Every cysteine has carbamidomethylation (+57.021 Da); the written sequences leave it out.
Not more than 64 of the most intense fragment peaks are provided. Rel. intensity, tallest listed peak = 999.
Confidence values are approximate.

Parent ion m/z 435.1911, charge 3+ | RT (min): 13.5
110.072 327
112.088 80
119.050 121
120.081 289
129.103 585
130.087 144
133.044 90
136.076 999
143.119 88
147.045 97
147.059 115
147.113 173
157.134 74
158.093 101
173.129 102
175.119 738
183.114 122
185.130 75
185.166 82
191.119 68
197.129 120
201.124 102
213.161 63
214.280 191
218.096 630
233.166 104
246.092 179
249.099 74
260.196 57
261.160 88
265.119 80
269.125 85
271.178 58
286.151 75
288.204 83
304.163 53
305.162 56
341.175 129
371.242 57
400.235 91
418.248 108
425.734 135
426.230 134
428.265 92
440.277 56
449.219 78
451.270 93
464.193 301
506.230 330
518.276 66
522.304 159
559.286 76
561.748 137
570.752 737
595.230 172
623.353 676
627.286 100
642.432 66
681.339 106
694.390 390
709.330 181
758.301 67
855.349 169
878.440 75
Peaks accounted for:
175.119 y_1
304.163 y_2
464.193 y_3
595.230 y_4
758.301 y_5
855.349 y_6
506.230 y_7²⁺
570.752 y_8²⁺
449.219 b_3
709.330 b_5
158.093 y_1-NH3
286.151 y_2-H2O
561.748 y_8-H2O²⁺
265.119 a_2
681.339 a_5
112.088 R-NH3 immonium
133.044 C(cam) immonium
136.076 Y immonium
Likeliest peptide: YERPYMCER - 99%
Mods: only the fixed ones | Calculated monoisotopic mass: 1302.5485 Da | Backbone bonds with an ion: 8 of 8 | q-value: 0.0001 | Protein match: C-type mannose receptor 2 isoform X1 (LOC100537272, A0AC58IBQ2) | Location: 297-305 | Precursor neutral mass: 1302.551 Da

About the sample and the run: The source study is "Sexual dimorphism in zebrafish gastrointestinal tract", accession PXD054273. This sample is of Danio rerio origin. Experimental condition: material: gastrointestinal tract. Proteins were digested with trypsin. Peptides were fragmented with HCD and the spectra were recorded on Q Exactive HF.